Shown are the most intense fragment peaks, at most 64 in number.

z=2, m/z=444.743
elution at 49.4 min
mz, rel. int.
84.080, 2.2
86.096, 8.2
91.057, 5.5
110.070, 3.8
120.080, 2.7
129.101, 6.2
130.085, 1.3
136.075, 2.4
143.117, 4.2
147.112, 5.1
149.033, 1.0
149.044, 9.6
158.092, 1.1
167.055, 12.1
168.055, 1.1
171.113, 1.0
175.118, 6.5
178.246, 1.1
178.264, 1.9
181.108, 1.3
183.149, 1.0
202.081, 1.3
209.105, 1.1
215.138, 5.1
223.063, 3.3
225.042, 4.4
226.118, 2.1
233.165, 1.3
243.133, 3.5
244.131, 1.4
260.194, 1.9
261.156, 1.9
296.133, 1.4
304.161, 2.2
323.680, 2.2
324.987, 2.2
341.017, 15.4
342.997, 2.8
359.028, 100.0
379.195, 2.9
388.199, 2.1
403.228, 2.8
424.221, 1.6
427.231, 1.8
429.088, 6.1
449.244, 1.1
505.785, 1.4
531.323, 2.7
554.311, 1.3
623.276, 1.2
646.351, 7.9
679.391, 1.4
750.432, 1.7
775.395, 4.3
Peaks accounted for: 84.080 = K-NH3 immonium | 86.096 = L/I immonium | 158.092 = y1-NH3 | 175.118 = y1 | 215.138 = a2 | 243.133 = b2 | 304.161 = y2 | 323.680 = y5^2 | 379.195 = y6-H2O^2 | 388.199 = y6^2 | 403.228 = y3 | 531.323 = y4 | 646.351 = y5 | 775.395 = y6
Matches:
- LEDKVER	almost certain
Mods: none
Theoretical neutral mass: 887.4712 Da
Explained intensity: 20%
Backbone bonds with an ion: 6 of 6
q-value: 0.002
Termini: one end was not made by the enzyme
Order not fixed by the main ion series: none

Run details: Sample details: organism: Saccharomyces cerevisiae. Proteolysis was carried out with trypsin. Tandem mass spectra were obtained by HCD.